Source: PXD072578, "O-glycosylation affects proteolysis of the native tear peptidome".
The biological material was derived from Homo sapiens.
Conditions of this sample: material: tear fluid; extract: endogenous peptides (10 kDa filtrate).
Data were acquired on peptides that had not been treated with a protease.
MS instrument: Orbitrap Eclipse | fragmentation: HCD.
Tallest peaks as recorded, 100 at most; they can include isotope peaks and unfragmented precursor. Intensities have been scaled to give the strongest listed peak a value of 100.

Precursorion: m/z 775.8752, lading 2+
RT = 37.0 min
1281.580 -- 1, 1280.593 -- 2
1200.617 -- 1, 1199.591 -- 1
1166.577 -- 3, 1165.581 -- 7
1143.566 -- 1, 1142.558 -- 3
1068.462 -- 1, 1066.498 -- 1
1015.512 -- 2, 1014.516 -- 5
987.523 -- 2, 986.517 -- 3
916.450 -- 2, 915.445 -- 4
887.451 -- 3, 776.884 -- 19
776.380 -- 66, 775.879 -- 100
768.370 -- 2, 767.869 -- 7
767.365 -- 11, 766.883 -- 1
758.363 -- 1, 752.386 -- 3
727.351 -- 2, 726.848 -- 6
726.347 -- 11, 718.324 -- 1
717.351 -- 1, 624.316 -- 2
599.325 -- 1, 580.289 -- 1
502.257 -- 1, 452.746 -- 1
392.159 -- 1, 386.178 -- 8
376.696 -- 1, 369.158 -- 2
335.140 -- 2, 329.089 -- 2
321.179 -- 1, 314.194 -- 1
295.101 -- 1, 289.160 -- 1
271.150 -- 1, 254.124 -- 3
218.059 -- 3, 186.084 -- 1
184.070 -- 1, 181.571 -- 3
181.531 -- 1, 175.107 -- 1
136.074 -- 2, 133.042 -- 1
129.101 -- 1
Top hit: NRDVRQYVQGC(+57.02)GV - 99%
PTMs: carbamidomethylation on C11
Monoisotopic mass: 1549.7420 Da
Matched intensity: 85%
Bonds covered: 7 of 12
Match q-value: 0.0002
From protein: Lysozyme C (LYZ, P61626)
Observed mass: 1549.736 Da
Residues whose order the peaks leave open: N1-R2, R5-Q9
Peak identities: imm(C(cam)) = 133.042, imm(Y) = 136.074, y2 = 175.107, internal GC(+57.02) = 218.059, b2-NH3 = 254.124, b2 = 271.150, y3 = 335.140, b3-NH3 = 369.158, b6-NH3++ = 376.696, b3 = 386.178, y4 = 392.159, b5-NH3 = 624.316, b12++ = 717.351, b6-NH3 = 752.386, parent-H2O++ = 766.883, parent-NH3++ = 767.365, parent-NH3++ 13C = 767.869, parent-NH3++ 13C2 = 768.370, parent++ = 775.879, parent++ 13C = 776.380, parent++ 13C2 = 776.884, b7-NH3 = 915.445, b7-NH3 13C = 916.450, b8-NH3 = 1014.516, b8-NH3 13C = 1015.512, y9 = 1066.498, b9-NH3 = 1142.558, b9-NH3 13C = 1143.566, y10 = 1165.581, y10 13C = 1166.577, b10-NH3 = 1199.591, y11 = 1280.593